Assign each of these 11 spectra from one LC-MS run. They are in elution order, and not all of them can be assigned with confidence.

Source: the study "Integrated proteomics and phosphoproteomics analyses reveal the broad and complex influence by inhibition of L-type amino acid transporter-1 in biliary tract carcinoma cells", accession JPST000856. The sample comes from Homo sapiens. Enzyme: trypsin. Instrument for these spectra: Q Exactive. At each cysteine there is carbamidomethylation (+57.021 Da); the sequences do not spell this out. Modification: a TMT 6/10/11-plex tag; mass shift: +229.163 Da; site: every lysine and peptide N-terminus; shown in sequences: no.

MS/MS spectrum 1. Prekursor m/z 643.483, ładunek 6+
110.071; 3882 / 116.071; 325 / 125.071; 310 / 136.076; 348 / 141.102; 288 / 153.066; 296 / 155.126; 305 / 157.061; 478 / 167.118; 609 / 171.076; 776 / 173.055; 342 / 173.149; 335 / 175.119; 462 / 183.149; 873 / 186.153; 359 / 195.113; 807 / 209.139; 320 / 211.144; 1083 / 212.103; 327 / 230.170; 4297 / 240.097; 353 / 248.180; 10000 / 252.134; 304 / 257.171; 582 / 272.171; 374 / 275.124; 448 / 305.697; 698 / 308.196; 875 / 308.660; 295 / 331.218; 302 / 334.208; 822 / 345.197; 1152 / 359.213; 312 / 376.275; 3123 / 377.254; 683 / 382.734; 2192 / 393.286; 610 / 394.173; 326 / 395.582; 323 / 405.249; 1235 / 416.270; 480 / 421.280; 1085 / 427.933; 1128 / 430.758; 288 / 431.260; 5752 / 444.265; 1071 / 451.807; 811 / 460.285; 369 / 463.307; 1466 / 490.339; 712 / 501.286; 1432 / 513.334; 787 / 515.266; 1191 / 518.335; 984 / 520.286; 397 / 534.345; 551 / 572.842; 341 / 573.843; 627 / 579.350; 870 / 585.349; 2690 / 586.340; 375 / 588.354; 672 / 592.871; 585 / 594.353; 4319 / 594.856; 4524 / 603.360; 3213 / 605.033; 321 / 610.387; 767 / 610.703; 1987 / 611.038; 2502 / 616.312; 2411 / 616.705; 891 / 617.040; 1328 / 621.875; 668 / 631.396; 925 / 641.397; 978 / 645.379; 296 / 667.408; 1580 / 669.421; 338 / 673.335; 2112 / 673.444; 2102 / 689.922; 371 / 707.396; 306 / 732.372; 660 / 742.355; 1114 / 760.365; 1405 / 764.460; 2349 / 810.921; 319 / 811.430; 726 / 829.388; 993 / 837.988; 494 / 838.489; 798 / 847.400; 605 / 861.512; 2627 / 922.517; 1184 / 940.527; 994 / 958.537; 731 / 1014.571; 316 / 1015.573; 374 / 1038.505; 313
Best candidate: DVGDGSSTS(+79.97)SAGSGGSPDHHHHVPPPLLPPGPHK
Estimated probability: 25%
Next best: DVGDGSSTSSAGSGGS(+79.97)PDHHHHVPPPLLPPGPHK, 20%; DVGDGSST(+79.97)SSAGSGGSPDHHHHVPPPLLPPGPHK, 20%; DVGDGSSTSS(+79.97)AGSGGSPDHHHHVPPPLLPPGPHK, 10%; another sequence or form, 25%
Peak annotations, assuming the first: 110.071 (imm(H)), 230.170 (tag ion), 252.134 (int. PPG), 257.171 (y2++), 305.697 (y3++), 308.196 (int. PPL), 334.208 (y4++), 345.197 (b1), 376.275 (y1), 382.734 (y5++), 395.582 (y9+++), 405.249 (int. PPPL), 416.270 (a2), 421.280 (int. PPLL), 427.933 (y10+++), 431.260 (y6++), 444.265 (b2), 460.285 (y11+++), 501.286 (b3), 513.334 (y2), 518.335 (int. PPPLL), 592.871 (y9++), 610.387 (y3), 616.312 (b4), 641.397 (y10++), 667.408 (y4), 673.335 (b5), 689.922 (y11++), 732.372 (a6), 742.355 (b6-H2O), 760.365 (b6), 764.460 (y5), 829.388 (b7-H2O), 847.400 (b7), 861.512 (y6)

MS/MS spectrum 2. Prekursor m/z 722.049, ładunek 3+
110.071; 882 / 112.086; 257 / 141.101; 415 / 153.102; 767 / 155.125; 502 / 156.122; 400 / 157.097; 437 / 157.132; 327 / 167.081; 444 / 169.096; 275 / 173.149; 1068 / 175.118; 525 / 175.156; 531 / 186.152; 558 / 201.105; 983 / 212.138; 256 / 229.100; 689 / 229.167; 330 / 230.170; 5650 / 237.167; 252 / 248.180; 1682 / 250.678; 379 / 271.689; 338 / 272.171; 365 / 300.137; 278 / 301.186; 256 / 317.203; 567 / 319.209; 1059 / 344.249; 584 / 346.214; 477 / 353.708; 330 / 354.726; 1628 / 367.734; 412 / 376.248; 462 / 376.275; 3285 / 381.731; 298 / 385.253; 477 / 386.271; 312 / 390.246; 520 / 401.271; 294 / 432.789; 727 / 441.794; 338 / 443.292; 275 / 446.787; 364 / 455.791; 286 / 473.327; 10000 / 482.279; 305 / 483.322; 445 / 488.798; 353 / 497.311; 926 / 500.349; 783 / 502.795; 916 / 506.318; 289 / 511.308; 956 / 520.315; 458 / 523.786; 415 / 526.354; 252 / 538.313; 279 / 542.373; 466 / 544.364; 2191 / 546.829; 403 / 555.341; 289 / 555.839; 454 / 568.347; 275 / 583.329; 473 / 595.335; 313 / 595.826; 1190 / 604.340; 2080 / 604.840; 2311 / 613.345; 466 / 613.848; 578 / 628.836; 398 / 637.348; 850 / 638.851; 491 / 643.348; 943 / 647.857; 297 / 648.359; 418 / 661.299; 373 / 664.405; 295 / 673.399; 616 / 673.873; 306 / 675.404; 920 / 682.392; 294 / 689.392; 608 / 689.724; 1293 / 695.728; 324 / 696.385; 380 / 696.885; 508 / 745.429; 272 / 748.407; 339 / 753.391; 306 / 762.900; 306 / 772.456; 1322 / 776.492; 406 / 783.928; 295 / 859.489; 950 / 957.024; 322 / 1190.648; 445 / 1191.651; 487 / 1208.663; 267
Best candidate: RRPS(+79.97)ALEADSPMAPK
Estimated probability: 99%
Peak annotations: 112.086 (imm(R-NH3)), 230.170 (tag ion), 237.167 (y2++), 271.689 (b2++), 300.137 (int. PMA), 354.726 (b4-H3PO4++), 376.275 (y1), 386.271 (b1), 390.246 (b5-H3PO4++), 446.787 (b6-H3PO4++), 473.327 (y2), 511.308 (b7-H3PO4++), 526.354 (y3-H2O), 542.373 (b2), 544.364 (y3), 546.829 (b8-H3PO4++), 604.340 (b9-H3PO4++), 604.840 (b9-H3PO4++ isotope), 647.857 (b10-H3PO4++), 648.359 (b10-H3PO4++ isotope), 675.404 (y4), 689.392 (precursor-H3PO4+++), 689.724 (precursor-H3PO4+++ isotope), 696.385 (b11-H3PO4++), 696.885 (b11-H3PO4++ isotope), 762.900 (y13-H3PO4++), 772.456 (y5), 859.489 (y6)

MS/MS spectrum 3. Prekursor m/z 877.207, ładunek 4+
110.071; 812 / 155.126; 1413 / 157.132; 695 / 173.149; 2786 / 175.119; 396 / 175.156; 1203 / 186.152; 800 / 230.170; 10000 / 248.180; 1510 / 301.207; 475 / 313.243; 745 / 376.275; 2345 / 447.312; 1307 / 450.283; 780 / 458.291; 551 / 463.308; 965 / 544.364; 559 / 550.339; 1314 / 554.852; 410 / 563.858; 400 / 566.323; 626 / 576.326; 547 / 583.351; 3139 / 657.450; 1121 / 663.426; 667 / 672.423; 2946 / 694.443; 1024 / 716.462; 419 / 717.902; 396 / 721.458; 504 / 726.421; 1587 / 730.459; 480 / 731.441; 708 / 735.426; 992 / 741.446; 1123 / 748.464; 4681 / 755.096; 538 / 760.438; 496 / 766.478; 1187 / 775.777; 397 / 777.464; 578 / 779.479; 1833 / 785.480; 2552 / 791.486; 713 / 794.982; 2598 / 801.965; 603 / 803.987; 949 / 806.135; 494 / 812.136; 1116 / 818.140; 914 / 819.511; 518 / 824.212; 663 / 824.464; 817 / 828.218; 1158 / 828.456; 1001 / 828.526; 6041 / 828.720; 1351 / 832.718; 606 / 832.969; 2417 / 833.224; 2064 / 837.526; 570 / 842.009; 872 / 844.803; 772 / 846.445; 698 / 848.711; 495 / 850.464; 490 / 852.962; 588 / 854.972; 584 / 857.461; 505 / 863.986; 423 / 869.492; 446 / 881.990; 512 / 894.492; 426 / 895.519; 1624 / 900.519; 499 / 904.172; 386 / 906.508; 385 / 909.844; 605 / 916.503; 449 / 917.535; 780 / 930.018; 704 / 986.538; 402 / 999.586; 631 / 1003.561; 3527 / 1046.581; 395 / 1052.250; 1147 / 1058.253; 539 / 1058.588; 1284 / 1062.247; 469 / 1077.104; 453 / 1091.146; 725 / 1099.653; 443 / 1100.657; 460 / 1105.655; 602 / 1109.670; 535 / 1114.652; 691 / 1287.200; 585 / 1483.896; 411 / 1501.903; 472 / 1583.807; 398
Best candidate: NRT(+79.97)PAKVEDAADS(+79.97)ATKPENLSSK
Estimated probability: 75%
Next best: NRT(+79.97)PAKVEDAADSAT(+79.97)KPENLSSK, 25%
Peak annotations, assuming the first: 230.170 (tag ion), 376.275 (y1), 463.308 (y2), 550.339 (y3), 554.852 (b6-H3PO4++), 583.351 (b3-H3PO4), 663.426 (y4), 717.902 (b8++), 726.421 (b9-H3PO4++), 731.441 (y9++), 760.438 (y5-NH3), 777.464 (y5), 846.445 (b11++), 850.464 (y11++), 854.972 (b12-H3PO4++), 894.492 (y13-H3PO4++), 906.508 (y6), 930.018 (y14-H3PO4++), 986.538 (y7-NH3), 1003.561 (y7)

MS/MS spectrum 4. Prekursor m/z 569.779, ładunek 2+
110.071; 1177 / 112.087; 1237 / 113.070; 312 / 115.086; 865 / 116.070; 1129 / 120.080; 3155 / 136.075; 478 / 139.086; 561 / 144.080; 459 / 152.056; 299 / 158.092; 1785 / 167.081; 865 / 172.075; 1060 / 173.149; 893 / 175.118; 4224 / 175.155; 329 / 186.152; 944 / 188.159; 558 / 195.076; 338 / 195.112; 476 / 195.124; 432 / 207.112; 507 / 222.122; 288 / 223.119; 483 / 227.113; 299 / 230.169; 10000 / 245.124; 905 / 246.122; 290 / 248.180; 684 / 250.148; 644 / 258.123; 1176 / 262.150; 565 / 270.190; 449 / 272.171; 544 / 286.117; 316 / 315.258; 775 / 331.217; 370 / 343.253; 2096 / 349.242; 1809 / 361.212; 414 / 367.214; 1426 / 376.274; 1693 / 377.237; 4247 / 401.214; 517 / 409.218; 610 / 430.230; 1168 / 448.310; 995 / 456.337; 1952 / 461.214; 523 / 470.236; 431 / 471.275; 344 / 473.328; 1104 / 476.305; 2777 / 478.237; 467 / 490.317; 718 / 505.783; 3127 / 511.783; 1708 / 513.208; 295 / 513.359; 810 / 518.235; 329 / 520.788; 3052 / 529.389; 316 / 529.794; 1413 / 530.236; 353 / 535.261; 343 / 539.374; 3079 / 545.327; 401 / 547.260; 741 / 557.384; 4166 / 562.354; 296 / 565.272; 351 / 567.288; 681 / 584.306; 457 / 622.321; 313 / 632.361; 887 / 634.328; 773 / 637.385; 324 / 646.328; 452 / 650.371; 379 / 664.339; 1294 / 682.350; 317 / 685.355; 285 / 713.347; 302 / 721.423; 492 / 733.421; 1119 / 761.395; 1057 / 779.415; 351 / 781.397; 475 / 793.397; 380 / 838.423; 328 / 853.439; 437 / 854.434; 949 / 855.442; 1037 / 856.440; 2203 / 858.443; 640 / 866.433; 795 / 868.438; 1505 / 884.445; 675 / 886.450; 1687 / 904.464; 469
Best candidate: FVSS(+79.97)FSR
Estimated probability: 75%
Next best: FVS(+79.97)SFSR, 20%
Peak annotations, assuming the first: 112.087 (imm(R-NH3)), 120.080 (imm(F)), 158.092 (y1-NH3), 175.118 (y1), 230.169 (tag ion), 245.124 (y2-NH3), 262.150 (y2), 349.242 (a1), 377.237 (b1), 409.218 (y3), 448.310 (a2), 476.305 (b2), 478.237 (y4-H3PO4), 520.788 (precursor-H3PO4++), 545.327 (b3-H2O), 565.272 (y5-H3PO4), 632.361 (b4-H3PO4), 664.339 (y6-H3PO4)

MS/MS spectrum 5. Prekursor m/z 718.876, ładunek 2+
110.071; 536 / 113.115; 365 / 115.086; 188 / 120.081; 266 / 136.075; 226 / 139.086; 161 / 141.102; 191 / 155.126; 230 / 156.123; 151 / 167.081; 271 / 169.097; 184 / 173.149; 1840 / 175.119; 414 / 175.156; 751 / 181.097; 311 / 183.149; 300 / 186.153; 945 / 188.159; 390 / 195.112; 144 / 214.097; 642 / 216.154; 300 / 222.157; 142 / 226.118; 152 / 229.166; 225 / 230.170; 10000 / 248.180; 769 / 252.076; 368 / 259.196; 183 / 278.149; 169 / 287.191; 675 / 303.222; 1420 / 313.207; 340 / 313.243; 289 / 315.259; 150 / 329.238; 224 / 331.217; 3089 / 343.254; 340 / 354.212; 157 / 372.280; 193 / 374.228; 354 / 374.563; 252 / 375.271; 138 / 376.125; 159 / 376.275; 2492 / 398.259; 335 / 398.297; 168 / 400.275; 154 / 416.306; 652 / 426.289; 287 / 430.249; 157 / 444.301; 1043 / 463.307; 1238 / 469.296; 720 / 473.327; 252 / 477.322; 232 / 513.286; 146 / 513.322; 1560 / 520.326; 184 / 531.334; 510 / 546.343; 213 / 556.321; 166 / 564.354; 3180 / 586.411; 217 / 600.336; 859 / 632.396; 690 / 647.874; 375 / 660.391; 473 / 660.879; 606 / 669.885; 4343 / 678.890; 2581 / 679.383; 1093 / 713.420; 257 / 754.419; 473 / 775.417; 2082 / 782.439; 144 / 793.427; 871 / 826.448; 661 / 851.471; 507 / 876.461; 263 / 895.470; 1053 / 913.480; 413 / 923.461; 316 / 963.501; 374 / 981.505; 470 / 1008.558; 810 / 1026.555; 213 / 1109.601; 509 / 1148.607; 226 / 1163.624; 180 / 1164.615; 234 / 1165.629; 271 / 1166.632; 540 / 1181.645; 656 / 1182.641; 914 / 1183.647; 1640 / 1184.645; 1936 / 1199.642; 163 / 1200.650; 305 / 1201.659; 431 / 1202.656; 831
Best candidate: TLS(+79.97)FDTSK
Estimated probability: 99%
Peak annotations: 120.081 (imm(F)), 230.170 (tag ion), 303.222 (a1), 331.217 (b1), 376.275 (y1), 416.306 (a2), 426.289 (b2-H2O), 444.301 (b2), 463.307 (y2), 513.322 (b3-H3PO4), 546.343 (y3-H2O), 564.354 (y3), 660.391 (b4-H3PO4), 669.885 (precursor-H3PO4++), 679.383 (y4), 775.417 (b5-H3PO4), 826.448 (y5), 876.461 (b6-H3PO4), 895.470 (y6-H3PO4), 963.501 (b7-H3PO4), 1008.558 (y7-H3PO4)

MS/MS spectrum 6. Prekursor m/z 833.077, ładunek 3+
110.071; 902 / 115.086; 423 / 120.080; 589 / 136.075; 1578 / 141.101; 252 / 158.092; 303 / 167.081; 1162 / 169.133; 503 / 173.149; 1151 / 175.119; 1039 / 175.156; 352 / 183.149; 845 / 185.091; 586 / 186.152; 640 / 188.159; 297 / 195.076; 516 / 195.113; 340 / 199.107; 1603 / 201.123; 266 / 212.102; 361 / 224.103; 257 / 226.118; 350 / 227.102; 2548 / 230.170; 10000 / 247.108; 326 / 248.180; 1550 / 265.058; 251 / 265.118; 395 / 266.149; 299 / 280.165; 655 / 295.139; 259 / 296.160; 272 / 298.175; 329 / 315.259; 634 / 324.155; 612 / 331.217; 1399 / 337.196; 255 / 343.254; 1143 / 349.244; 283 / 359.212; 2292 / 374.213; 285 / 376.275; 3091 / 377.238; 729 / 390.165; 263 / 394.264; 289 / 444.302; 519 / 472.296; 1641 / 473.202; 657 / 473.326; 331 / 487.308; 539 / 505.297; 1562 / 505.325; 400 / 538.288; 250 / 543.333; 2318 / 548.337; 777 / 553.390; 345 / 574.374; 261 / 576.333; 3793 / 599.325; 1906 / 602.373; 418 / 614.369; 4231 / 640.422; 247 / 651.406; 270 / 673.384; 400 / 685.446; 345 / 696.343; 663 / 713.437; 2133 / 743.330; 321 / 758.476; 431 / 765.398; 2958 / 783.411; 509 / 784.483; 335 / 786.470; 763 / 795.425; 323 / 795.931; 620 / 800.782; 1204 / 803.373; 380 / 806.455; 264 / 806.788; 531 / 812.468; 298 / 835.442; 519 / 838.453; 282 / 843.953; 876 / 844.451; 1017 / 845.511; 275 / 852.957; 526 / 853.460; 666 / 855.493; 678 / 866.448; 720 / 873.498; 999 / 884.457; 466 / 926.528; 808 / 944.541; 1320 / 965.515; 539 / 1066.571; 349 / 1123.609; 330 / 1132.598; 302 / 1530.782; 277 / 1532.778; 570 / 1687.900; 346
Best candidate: FQAPISAPEYTVT(+79.97)PSPQQAR
Estimated probability: 55%
Next best: FQAPISAPEYT(+79.97)VTPSPQQAR, 15%; FQAPISAPEY(+79.97)TVTPSPQQAR, 15%
Peak annotations, assuming the first: 120.080 (imm(F)), 136.075 (imm(Y)), 158.092 (y1-NH3), 175.119 (y1), 230.170 (tag ion), 280.165 (int. PIS-H2O), 298.175 (int. PIS), 349.244 (a1), 374.213 (y3), 377.238 (b1), 390.165 (int. PEY), 505.297 (b2), 548.337 (a3), 576.333 (b3), 599.325 (y5), 673.384 (b4), 758.476 (a5), 765.398 (y7-H2O), 783.411 (y7), 786.470 (b5), 845.511 (a6), 855.493 (b6-H2O), 866.448 (y8-H3PO4), 873.498 (b6), 926.528 (b7-H2O), 944.541 (b7), 965.515 (y9-H3PO4), 1066.571 (y10-H3PO4)

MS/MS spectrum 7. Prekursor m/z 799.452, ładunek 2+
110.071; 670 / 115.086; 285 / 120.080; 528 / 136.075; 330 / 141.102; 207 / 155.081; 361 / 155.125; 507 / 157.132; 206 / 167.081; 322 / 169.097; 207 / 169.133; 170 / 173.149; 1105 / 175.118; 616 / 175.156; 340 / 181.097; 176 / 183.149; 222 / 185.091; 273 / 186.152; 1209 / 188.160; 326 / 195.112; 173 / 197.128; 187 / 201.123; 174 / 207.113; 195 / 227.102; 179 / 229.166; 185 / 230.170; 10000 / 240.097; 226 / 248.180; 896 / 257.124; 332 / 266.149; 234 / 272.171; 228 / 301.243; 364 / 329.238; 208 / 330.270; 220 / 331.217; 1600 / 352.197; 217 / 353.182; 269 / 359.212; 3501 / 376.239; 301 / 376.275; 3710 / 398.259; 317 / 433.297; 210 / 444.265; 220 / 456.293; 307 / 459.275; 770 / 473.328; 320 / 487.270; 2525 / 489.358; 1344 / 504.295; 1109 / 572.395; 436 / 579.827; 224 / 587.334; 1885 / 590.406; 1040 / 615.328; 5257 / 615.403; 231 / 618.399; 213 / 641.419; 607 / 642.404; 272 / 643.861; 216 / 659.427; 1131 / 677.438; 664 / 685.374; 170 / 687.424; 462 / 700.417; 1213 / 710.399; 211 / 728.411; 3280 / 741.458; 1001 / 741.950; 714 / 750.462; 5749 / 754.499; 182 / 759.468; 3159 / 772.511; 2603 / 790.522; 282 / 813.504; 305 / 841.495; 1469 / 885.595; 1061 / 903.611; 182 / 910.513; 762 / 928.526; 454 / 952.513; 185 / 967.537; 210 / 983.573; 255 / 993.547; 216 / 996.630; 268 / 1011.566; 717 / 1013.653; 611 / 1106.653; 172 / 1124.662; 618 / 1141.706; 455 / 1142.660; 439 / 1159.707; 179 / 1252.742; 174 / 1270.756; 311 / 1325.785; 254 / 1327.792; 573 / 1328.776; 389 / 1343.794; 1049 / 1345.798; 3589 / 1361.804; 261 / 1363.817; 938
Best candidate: EQQLLS(+79.97)TLK
Estimated probability: 65%
Next best: EQQLLST(+79.97)LK, 35%
Peak annotations, assuming the first: 230.170 (tag ion), 257.124 (int. QQ), 331.217 (a1), 359.212 (b1), 376.275 (y1), 459.275 (a2), 487.270 (b2), 489.358 (y2), 572.395 (y3-H2O), 587.334 (a3), 590.406 (y3), 615.328 (b3), 659.427 (y4-H3PO4), 700.417 (a4), 710.399 (b4-H2O), 728.411 (b4), 750.462 (precursor-H3PO4++), 772.511 (y5-H3PO4), 813.504 (a5), 841.495 (b5), 885.595 (y6-H3PO4), 910.513 (b6-H3PO4), 983.573 (y6), 1011.566 (b7-H3PO4), 1013.653 (y7-H3PO4), 1141.706 (y8-H3PO4)

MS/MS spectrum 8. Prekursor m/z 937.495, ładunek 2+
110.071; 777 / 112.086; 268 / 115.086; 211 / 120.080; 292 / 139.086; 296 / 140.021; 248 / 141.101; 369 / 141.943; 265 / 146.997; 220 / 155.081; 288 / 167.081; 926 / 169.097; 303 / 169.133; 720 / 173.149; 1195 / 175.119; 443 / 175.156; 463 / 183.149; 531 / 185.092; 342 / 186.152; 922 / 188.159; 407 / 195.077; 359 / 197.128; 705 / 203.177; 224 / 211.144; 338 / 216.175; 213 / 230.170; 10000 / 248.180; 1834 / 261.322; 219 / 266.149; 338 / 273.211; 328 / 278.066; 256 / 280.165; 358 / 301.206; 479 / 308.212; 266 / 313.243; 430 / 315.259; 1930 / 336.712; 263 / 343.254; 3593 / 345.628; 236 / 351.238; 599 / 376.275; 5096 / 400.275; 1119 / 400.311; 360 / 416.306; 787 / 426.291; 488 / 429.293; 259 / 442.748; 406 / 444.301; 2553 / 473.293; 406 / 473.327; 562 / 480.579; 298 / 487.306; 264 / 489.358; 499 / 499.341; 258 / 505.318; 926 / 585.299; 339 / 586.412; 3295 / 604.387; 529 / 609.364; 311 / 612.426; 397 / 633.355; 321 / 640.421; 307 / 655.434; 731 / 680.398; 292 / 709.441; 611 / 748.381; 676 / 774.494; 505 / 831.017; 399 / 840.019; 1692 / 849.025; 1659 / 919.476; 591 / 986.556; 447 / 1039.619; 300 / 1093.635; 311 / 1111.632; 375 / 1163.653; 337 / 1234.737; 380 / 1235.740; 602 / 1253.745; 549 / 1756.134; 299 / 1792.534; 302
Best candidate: LTPVS(+79.97)LSNS(+79.97)PIK
Estimated probability: 75%
Next best: LTPVSLS(+79.97)NS(+79.97)PIK, 15%
Peak annotations, assuming the first: 230.170 (tag ion), 315.259 (a1), 343.254 (b1), 376.275 (y1), 416.306 (a2), 426.291 (b2-H2O), 444.301 (b2), 489.358 (y2), 586.412 (y3), 612.426 (a4), 640.421 (b4), 655.434 (y4-H3PO4), 709.441 (b5-H3PO4)

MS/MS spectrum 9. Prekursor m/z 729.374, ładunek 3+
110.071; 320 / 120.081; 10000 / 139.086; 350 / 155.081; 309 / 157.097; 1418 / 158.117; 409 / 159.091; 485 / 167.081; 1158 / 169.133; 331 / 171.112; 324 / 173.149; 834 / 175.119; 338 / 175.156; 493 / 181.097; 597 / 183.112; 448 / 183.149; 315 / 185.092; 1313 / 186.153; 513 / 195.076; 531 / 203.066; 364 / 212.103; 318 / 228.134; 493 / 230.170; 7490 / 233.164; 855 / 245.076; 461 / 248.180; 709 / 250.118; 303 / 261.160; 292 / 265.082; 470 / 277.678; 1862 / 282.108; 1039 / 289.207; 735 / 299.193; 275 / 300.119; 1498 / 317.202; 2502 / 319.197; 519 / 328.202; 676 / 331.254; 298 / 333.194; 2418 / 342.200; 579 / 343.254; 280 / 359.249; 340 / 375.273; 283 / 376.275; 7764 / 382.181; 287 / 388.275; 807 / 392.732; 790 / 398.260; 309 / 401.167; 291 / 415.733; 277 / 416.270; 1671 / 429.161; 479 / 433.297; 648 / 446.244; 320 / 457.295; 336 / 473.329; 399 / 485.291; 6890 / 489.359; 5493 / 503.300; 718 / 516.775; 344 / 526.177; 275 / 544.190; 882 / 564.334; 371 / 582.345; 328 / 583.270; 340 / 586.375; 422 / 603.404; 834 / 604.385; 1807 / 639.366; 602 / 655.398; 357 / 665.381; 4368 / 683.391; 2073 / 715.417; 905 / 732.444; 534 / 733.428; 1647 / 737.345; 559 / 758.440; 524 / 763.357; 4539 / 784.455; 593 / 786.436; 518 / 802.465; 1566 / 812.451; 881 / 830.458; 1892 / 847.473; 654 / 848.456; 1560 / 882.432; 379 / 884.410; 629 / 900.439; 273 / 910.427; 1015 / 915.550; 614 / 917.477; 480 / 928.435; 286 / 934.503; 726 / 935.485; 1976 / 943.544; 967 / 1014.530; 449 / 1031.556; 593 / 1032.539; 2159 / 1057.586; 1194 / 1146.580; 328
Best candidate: SVS(+79.97)PTFLNPSDENLK
Estimated probability: 99%
Peak annotations: 120.081 (imm(F)), 157.097 (int. PS-CO), 167.081 (int. PS-H2O), 185.092 (int. PS), 203.066 (int. SD), 212.103 (int. NP), 228.134 (int. LN), 230.170 (tag ion), 233.164 (int. FL-CO), 245.076 (int. DE), 261.160 (int. FL), 282.108 (int. PSD-H2O), 289.207 (a1), 300.119 (int. PSD), 317.202 (b1), 359.249 (y1-NH3), 376.275 (y1), 388.275 (a2), 398.260 (b2-H2O), 416.270 (b2), 429.161 (int. PSDE), 485.291 (b3-H3PO4), 489.359 (y2), 582.345 (b4-H3PO4), 583.270 (b3), 586.375 (y3-NH3), 603.404 (y3), 683.391 (b5-H3PO4), 715.417 (y4-NH3), 732.444 (y4), 763.357 (b5-H2O), 830.458 (b6-H3PO4), 847.473 (y5), 900.439 (a6), 910.427 (b6-H2O), 917.477 (y6-NH3), 928.435 (b6), 934.503 (y6), 943.544 (b7-H3PO4), 1014.530 (y7-NH3), 1031.556 (y7), 1057.586 (b8-H3PO4)

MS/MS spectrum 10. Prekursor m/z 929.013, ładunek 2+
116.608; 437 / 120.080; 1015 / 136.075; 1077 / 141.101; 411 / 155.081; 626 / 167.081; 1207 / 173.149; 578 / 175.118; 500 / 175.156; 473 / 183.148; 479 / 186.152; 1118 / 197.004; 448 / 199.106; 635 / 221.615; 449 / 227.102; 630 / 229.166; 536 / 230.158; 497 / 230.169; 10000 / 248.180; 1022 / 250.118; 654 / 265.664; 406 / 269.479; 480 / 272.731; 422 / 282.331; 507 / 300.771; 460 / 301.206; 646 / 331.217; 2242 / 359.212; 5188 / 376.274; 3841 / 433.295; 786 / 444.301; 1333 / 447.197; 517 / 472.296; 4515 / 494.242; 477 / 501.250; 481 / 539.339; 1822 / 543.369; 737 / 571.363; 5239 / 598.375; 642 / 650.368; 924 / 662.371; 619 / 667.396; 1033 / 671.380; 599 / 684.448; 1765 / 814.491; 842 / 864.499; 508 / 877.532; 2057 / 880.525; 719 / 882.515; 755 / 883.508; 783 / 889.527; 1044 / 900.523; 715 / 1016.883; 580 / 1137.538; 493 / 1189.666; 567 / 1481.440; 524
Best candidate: ELVIES(+79.97)PLQYK
Estimated probability: 99%
Peak annotations: 136.075 (imm(Y)), 230.169 (tag ion), 331.217 (a1), 359.212 (b1), 376.274 (y1), 444.301 (a2), 472.296 (b2), 539.339 (y2), 543.369 (a3), 571.363 (b3), 650.368 (y3-NH3), 667.396 (y3), 684.448 (b4), 877.532 (y5), 882.515 (b6-H3PO4)

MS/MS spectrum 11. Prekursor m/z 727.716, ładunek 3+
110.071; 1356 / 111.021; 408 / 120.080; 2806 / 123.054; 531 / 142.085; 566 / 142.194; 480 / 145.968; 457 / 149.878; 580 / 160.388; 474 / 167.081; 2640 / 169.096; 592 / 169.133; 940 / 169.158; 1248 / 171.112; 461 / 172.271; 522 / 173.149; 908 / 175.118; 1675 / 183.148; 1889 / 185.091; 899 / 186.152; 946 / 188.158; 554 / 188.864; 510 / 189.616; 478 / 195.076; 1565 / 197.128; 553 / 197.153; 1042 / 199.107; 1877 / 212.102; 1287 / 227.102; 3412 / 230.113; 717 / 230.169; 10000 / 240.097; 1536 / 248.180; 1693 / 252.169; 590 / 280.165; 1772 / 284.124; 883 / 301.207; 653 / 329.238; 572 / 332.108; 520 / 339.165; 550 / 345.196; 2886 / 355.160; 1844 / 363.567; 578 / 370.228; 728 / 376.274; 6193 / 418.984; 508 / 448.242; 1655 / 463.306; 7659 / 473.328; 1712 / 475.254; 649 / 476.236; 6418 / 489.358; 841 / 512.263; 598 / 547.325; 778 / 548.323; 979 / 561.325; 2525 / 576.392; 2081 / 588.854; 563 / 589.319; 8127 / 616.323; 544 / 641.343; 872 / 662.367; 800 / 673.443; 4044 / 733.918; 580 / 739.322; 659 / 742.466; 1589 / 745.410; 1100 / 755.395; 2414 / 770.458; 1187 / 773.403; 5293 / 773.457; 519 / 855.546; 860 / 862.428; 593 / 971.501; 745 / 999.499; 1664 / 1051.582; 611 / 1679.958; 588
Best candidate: DMLPSPEQTLS(+79.97)PLSK
Estimated probability: 98%
Peak annotations: 167.081 (int. PS-H2O), 185.091 (int. PS), 199.107 (int. PE-CO), 212.102 (int. QT-H2O), 227.102 (int. PE), 230.113 (int. QT), 230.169 (tag ion), 345.196 (b1), 355.160 (int. PEQ), 376.274 (y1), 448.242 (a2), 463.306 (y2), 476.236 (b2), 561.325 (a3), 576.392 (y3), 589.319 (b3), 673.443 (y4), 742.466 (y5-H3PO4), 745.410 (a5), 755.395 (b5-H2O), 773.403 (b5), 855.546 (y6-H3PO4), 971.501 (a7), 999.499 (b7)